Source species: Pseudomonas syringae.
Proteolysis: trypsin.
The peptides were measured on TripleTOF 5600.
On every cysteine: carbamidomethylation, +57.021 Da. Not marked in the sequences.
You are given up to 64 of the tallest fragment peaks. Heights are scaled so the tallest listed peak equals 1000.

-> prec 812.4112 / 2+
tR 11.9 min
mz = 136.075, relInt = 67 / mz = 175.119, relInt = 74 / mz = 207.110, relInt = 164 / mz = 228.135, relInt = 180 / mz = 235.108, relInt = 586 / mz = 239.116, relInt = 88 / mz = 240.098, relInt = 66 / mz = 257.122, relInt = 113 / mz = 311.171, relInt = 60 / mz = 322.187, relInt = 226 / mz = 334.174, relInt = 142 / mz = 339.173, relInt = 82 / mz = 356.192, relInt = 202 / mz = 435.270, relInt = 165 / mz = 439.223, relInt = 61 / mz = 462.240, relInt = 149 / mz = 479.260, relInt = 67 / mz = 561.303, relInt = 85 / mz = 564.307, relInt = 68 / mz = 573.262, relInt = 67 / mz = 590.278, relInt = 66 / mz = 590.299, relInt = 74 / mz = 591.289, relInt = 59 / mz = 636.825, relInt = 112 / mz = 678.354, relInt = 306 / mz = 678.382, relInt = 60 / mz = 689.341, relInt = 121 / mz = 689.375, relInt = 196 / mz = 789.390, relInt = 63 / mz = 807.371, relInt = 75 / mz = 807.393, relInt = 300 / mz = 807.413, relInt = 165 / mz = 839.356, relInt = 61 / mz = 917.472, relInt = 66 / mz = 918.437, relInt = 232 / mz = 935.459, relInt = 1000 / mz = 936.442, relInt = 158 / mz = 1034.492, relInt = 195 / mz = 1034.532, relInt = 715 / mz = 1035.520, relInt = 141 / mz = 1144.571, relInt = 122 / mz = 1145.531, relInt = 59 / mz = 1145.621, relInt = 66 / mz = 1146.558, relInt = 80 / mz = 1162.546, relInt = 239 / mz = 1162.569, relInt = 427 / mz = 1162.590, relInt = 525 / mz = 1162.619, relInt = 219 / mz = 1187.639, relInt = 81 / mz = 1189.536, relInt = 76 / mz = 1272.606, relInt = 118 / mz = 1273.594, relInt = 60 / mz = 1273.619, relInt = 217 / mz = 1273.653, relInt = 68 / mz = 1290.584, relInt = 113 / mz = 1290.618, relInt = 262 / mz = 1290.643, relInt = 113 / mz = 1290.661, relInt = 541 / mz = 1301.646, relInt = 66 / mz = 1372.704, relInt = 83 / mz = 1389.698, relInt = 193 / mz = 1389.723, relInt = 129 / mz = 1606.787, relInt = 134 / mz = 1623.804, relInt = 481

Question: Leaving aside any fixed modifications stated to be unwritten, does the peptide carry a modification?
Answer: Negative.

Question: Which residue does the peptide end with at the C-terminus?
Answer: Arginine, written R.

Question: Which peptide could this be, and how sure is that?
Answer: AYVQQVQENEIFR, probability 99%

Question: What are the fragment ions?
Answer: 136.075 immonium Y; 175.119 y(1); 207.110 a(2); 228.135 int. VQ; 235.108 b(2); 257.122 int. QQ; 322.187 y(2); 334.174 b(3); 356.192 int. VQQ; 435.270 y(3); 462.240 b(4); 564.307 y(4); 573.262 b(5)-NH3; 590.299 b(5); 636.825 y(10)-H2O++; 678.354 y(5); 689.375 b(6); 789.390 y(6)-H2O; 807.393 y(6); 918.437 y(7)-NH3; 935.459 y(7); 1034.532 y(8); 1144.571 y(9)-H2O; 1162.590 y(9); 1189.536 b(10); 1273.619 y(10)-NH3; 1290.643 y(10); 1372.704 y(11)-NH3; 1389.723 y(11); 1623.804 p